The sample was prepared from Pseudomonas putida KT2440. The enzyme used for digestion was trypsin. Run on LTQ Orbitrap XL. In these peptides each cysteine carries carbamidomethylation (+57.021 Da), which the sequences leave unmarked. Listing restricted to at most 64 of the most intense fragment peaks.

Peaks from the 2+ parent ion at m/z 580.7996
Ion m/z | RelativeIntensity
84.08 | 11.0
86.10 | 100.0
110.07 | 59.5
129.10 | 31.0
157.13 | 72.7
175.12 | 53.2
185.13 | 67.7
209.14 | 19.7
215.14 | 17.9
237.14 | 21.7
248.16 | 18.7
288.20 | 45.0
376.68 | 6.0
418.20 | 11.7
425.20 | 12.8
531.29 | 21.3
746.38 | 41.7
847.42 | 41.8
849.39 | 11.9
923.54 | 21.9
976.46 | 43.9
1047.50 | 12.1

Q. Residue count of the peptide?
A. A total of 10 residues.

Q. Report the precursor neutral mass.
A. 1159.585 Da, which is the difference m/z − 1.00728 multiplied by 2.

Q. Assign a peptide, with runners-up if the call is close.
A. LAETSQLQDR, probability 99%

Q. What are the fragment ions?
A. 86.10: Imm-L/I; 157.13: a2; 185.13: b2; 175.12: y1; 976.46: y8; 847.42: y7; 746.38: y6; 531.29: y4; 1047.50: y9; 418.20: y3

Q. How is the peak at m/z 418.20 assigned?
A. m/z 418.20 represents y3, namely the last 3 residues (QDR), charge 1+.

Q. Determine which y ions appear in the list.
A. y1, y3, y4, y6, y7, y8 and y9.

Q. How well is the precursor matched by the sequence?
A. Theoretical m/z 580.7989; mass error +1.1 ppm.